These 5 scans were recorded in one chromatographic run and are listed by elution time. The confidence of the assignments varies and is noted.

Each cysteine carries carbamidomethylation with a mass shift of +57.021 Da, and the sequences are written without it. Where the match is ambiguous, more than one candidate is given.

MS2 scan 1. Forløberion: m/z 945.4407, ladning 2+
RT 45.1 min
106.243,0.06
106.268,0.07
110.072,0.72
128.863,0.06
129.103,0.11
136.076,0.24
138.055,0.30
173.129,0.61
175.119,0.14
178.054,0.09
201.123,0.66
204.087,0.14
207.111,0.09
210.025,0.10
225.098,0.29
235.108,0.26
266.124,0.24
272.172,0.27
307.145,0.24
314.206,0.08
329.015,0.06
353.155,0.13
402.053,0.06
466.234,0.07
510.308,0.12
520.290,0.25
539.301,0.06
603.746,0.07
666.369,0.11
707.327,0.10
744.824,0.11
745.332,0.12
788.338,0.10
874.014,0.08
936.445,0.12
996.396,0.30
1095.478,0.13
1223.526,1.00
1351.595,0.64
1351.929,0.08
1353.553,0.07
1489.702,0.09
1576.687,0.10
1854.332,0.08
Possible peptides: {"TVLSHQGAVCEFCQPR selected as M+1": "90%"}
Marked peaks:
110.072 → Imm-H
173.129 → a2+
175.119 → y1+
201.123 → b2+
225.098 → SH internal
266.124 → HQ internal
272.172 → y2+
314.206 → b3+
353.155 → SHQ internal
520.290 → b5-H2O+
603.746 → y10-NH3++
666.369 → b6+
707.327 → y5+
744.824 → y12++
745.332 → b13++
788.338 → y13++
936.445 → prec-NH3++
996.396 → y7+
1095.478 → y8+
1223.526 → y10+
1351.595 → y11+

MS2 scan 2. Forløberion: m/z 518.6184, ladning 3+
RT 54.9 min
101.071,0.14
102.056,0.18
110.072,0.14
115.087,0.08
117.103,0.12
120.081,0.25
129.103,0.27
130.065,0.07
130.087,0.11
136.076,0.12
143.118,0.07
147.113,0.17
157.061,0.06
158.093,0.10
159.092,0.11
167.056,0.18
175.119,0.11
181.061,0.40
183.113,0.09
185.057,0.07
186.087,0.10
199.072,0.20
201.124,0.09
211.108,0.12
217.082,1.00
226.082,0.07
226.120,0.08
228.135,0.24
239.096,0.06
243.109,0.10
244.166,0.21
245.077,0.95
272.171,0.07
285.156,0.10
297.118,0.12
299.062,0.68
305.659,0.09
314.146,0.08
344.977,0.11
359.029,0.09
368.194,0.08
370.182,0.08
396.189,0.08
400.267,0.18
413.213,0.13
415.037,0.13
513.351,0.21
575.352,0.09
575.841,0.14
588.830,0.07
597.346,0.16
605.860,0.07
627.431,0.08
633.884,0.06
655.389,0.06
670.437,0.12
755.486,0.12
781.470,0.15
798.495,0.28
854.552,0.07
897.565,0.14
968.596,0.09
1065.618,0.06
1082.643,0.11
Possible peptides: {"DEVQNAVQR(+0.98)LRPK": "95%"}
Marked peaks:
101.071 → Imm-Q
102.056 → Imm-E
129.103 → y1-H2O+
130.087 → y1-NH3+
147.113 → y1+
158.093 → NA-CO internal
186.087 → NA internal
217.082 → a2+
228.135 → VQ internal
243.109 → QN internal
244.166 → y2+
245.077 → b2+
285.156 → NAV internal
314.146 → QNA internal
400.267 → y3+
413.213 → VQNA internal
513.351 → y4+
597.346 → y10-NH3++
605.860 → y10++
655.389 → y11++
670.437 → y5+
781.470 → y6-NH3+
798.495 → y6+
897.565 → y7+
968.596 → y8+
1065.618 → y9-NH3+
1082.643 → y9+

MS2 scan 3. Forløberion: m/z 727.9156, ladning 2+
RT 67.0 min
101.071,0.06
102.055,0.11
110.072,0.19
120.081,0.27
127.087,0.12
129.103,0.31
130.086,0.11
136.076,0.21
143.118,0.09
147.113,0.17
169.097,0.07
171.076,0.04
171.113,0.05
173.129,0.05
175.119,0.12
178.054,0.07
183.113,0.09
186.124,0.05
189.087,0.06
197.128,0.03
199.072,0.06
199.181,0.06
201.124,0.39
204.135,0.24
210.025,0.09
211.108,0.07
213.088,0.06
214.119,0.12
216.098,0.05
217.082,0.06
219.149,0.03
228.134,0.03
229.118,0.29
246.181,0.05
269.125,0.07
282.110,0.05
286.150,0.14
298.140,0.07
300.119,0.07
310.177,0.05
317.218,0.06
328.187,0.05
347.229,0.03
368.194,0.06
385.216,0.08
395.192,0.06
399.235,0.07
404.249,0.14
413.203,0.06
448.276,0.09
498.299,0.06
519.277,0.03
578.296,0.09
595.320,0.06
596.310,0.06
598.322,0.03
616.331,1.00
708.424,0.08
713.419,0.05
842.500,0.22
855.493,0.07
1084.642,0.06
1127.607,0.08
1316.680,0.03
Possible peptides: {"EVVNK(+43.01)LIPDSIGK": "90%", "(+43.01)-EVVNKLIPDSIGK": "5%"}
Positional isomers that this scan does not fully resolve.
Marked peaks, taking the likeliest candidate:
102.055 → a1+
129.103 → y1-H2O+
130.086 → y1-NH3+
143.118 → IG-CO internal
147.113 → y1+
171.113 → IG internal
186.124 → y2-H2O+
201.124 → a2+
204.135 → y2+
211.108 → b2-H2O+
213.088 → PD internal
214.119 → VN internal
229.118 → b2+
282.110 → PDS-H2O internal
286.150 → NK(+43.01) internal
300.119 → PDS internal
310.177 → b3-H2O+
317.218 → y3+
328.187 → b3+
399.235 → NK(+43.01)L internal
404.249 → y4+
413.203 → IPDS internal
498.299 → y9-H2O++
519.277 → y5+
595.320 → b5-H2O+
596.310 → b5-NH3+
598.322 → y6-H2O+
616.331 → y6+
842.500 → y8+

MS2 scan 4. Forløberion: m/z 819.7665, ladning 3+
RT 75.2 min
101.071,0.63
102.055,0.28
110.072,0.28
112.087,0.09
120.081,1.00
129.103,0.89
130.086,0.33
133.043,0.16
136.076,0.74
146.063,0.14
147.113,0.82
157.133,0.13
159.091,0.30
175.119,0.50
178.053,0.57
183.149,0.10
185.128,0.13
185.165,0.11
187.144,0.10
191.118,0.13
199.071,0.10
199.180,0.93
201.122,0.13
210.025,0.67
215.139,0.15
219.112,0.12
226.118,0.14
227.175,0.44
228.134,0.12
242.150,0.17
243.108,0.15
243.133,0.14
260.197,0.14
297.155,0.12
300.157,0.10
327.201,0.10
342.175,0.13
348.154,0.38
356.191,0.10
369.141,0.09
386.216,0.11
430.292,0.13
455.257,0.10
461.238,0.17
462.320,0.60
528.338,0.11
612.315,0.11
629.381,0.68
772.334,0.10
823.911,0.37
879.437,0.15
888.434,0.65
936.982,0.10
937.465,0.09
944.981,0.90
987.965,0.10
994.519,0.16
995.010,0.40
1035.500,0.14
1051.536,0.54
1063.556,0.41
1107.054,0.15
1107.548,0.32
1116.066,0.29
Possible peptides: {"LLQNVLEQEQEQVLYSRPNR selected as M+1": "55%", "LLQ(+0.98)NVLEQEQEQVLYSRPNR": "30%"}
The 1 Da shift has two readings: isotope or deamidation.
Marked peaks, taking the likeliest candidate:
101.071 → Imm-Q
102.055 → Imm-E
112.087 → Imm-R-NH3
136.076 → Imm-Y
175.119 → y1+
199.180 → a2+
227.175 → b2+
327.201 → NVL internal
342.175 → QNV internal
356.191 → LQN internal
386.216 → y3+
612.315 → y5-NH3+
823.911 → y13++
879.437 → y14-H2O++
888.434 → y14++
944.981 → y15++
994.519 → y16++
1051.536 → y17++
1107.054 → y18-NH3++
1107.548 → y18-NH3++ M+1

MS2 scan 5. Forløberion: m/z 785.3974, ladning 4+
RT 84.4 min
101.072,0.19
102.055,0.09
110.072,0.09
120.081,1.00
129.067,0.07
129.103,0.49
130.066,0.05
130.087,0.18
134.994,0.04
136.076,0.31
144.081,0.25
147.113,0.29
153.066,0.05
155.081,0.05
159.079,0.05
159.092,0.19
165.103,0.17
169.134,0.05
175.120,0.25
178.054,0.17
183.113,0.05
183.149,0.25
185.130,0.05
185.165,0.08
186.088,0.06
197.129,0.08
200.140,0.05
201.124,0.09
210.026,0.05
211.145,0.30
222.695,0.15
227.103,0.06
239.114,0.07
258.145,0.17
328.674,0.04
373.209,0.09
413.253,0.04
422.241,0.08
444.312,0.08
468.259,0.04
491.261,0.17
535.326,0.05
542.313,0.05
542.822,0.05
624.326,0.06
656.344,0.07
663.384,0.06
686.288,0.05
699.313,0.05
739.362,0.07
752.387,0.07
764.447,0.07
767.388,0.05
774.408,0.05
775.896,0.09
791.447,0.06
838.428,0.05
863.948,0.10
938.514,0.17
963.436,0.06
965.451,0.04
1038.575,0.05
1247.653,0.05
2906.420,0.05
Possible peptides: {"AKQYPPSTQVEVQNDGAESAVFQQLFQK selected as M+1": "90%"}
Marked peaks:
101.072 → Imm-Q
102.055 → Imm-E
120.081 → Imm-F
129.103 → y1-H2O+
130.087 → y1-NH3+
136.076 → Imm-Y
147.113 → y1+
183.113 → b2-NH3+
200.140 → b2+
258.145 → y2-NH3+
422.241 → y3+
491.261 → b4+
535.326 → y4+
663.384 → y5+
767.388 → y27++++
791.447 → y6+
938.514 → y7+

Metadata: Sample origin: Homo sapiens. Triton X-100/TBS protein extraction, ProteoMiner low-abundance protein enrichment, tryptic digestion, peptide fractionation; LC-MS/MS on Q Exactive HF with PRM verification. Sample conditions: material: colon tissue; method: LC-MS/MS, Q Exactive HF. Proteins were subjected to digestion with trypsin. Peptide fragmentation: HCD.